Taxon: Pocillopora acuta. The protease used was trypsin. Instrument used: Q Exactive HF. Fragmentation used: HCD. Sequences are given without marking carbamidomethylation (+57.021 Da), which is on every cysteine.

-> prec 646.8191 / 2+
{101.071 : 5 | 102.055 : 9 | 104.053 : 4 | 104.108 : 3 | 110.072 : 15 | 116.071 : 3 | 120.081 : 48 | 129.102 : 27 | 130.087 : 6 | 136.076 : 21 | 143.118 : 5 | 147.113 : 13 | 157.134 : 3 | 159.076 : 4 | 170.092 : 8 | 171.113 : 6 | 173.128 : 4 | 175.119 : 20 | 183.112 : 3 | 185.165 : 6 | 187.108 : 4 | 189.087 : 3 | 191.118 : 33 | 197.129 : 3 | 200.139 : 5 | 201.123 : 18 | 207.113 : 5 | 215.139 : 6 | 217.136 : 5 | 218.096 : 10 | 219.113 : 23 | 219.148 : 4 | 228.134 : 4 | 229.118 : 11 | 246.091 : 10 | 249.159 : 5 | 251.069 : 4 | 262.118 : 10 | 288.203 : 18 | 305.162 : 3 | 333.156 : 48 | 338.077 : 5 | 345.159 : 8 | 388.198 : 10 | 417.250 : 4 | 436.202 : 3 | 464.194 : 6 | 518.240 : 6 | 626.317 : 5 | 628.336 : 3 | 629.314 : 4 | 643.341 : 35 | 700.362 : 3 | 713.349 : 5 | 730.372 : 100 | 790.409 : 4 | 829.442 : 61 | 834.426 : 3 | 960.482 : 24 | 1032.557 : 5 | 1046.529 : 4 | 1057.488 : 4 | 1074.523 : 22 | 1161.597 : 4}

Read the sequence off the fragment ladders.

The neutral mass is 1291.624 Da for the 2+ precursor at m/z 646.8191.

y series | from C-terminus | start H2O + H+ (19.018):
y1 175.119: +156.101 = R
y2 288.203: +113.084 = L/I
y3 417.250: +129.047 = E
y5 643.341: +226.091 = possibly E + P
y6 730.372: +87.031 = S
y7 829.442: +99.070 = V
y8 960.482: +131.040 = M
y9 1074.523: +114.041 = N
What is left from the last y ion to MH+: 218.11 = possibly A + F

b ladder, read from the N-terminal end, beginning with a proton (1.007):
b2 219.113: +218.106 = possibly A + F
b3 333.156: +114.043 = N
b4 464.194: +131.038 = M

Partial sequence: <218.106>NMVS<226.091>ELR. L stands for leucine or isoleucine, which have the same mass.

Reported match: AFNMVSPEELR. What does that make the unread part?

218.106: AF, 218.106 by calculation
226.091: PE, 226.095 by calculation
Peptide mass: 1291.623 Da (calculated).

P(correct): 99%
Peak labels: [(175.119, "y1"), (288.203, "y2"), (417.250, "y3"), (643.341, "y5"), (730.372, "y6"), (829.442, "y7"), (960.482, "y8"), (1074.523, "y9"), (219.113, "b2"), (333.156, "b3"), (464.194, "b4"), (626.317, "y5-17"), (713.349, "y6-17"), (1057.488, "y9-17"), (191.118, "a2"), (305.162, "a3"), (436.202, "a4"), (187.108, "internal-VS"), (218.096, "internal-NM-28"), (246.091, "internal-NM"), (262.118, "internal-FN"), (345.159, "internal-NMV"), (102.055, "imm. E"), (104.053, "imm. M"), (120.081, "imm. F")]